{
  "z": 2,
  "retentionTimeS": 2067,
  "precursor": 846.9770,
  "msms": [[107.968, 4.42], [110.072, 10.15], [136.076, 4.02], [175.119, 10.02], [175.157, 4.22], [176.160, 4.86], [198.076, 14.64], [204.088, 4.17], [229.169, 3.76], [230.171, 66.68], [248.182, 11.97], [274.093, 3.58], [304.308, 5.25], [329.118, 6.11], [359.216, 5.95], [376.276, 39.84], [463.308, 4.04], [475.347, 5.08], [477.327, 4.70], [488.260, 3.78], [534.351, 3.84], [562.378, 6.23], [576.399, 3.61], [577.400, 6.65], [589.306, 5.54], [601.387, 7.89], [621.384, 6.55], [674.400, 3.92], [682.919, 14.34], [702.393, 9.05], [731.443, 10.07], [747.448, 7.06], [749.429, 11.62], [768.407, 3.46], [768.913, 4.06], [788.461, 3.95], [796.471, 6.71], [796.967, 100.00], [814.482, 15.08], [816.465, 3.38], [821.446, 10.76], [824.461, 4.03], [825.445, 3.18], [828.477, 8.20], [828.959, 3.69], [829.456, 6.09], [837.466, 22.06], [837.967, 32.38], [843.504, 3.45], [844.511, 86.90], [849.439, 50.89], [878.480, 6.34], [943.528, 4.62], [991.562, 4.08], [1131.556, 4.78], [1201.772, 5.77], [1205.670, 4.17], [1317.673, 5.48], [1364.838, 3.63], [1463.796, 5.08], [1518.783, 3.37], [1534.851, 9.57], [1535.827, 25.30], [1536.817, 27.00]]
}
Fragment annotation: y1 = 376.276; y2 = 463.308; y3 = 534.351; y4 = 621.384; y6 = 878.480; y7 = 991.562; y9 = 1205.670; b1 = 359.216; b2 = 488.260; b3 = 589.306; b4 = 702.393; b6 = 943.528; b10 = 1317.673; p-H2O++ = 837.967; tag ion = 230.171
Match: (tmt)-EETLLQESASK(tmt)
ID confidence: almost certain, 99%
Close rivals: none found
Formula: C67[13C]8H127N15[15N]2O26
Theoretical neutral mass: 1691.9347 Da
Precursor error: +2.8 ppm
Share of listed intensity explained: 26%
Cleavages seen: 10 of 10
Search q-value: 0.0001
Order not shown by the fragments: none

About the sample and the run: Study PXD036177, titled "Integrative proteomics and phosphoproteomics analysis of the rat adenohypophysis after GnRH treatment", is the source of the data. This sample is of Rattus norvegicus origin. Sample conditions: material: adenohypophysis; multiplexed conditions: negative control and GnRH (gonadorelin) treated. Digest: trypsin. Measured on Q Exactive HF (HCD).